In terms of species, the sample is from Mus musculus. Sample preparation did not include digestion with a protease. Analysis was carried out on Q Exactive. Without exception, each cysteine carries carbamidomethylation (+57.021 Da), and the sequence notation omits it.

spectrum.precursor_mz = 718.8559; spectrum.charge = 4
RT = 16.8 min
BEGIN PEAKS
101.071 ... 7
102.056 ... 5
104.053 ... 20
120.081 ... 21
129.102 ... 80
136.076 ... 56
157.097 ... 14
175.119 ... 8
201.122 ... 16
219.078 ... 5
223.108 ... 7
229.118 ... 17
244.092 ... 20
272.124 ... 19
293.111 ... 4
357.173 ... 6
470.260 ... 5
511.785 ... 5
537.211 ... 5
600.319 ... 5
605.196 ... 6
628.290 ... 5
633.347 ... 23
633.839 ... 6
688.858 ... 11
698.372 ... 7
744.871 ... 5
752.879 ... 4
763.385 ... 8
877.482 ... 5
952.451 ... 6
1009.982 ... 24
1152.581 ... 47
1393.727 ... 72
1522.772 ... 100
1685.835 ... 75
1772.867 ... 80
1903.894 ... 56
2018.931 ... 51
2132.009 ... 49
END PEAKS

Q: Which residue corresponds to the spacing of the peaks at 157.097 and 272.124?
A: The gap amounts to 115.027; the matching residue is aspartate (D) at residue mass 115.027.

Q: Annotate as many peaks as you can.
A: 175.119 is y1 +R; 1152.581 is y9; 633.347 is y10 2+ +L; 1393.727 is y11 +Q; 1522.772 is y12 +E; 1685.835 is y13 +Y; 1772.867 is y14 +S; 1903.894 is y15 +M; 952.451 is y15 2+; 2018.931 is y16 +D; 1009.982 is y16 2+; 2132.009 is y17 +L; 157.097 is b2 +GV; 272.124 is b3 +D; 628.290 is b6 +LDQ; 600.319 is y5-NH3; 763.385 is y6-NH3; 688.858 is y11-NH3 2+; 752.879 is y12-H2O 2+; 129.102 is a2; 201.122 is DL-CO internal; 219.078 is MS internal; 229.118 is DL internal; 244.092 is DQ internal; 293.111 is YE internal; 357.173 is LDQ internal; 470.260 is LDQL internal; 101.071 is imm Q; 102.056 is imm E; 104.053 is imm M; 136.076 is imm Y

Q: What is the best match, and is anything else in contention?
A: GVDLDQLLDMSYEQLMQLYSARQR
Reliability: very high